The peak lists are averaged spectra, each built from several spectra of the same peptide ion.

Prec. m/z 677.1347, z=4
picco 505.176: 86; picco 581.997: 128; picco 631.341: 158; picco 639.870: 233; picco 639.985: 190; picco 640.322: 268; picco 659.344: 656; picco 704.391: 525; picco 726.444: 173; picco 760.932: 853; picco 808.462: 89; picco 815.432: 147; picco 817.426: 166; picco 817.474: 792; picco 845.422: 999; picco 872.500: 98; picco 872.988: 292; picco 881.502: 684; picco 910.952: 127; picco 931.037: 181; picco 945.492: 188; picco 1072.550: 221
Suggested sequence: KLVC[+57.0215]SAWVQLIEVRPSILESHLK 90%
Modified residues: carbamidomethylation on C4
Intensity explained: 83%
Bonds covered: 7 of 22
Fragment matches: internal C[+57.0215]SAW 505.18; a6 631.34; y11^2 639.87; b6 659.34; y12^2 704.39; y13^2 760.93; y14-H2O^2 808.46; a7 817.43; y14^2 817.47; b7 845.42; y15-H2O^2 872.50; y15-NH3^2 872.99; y15^2 881.50; y16^2 931.04; b9 1072.55

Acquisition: Organism of origin: Zea mays. Which fragmentation method? CID.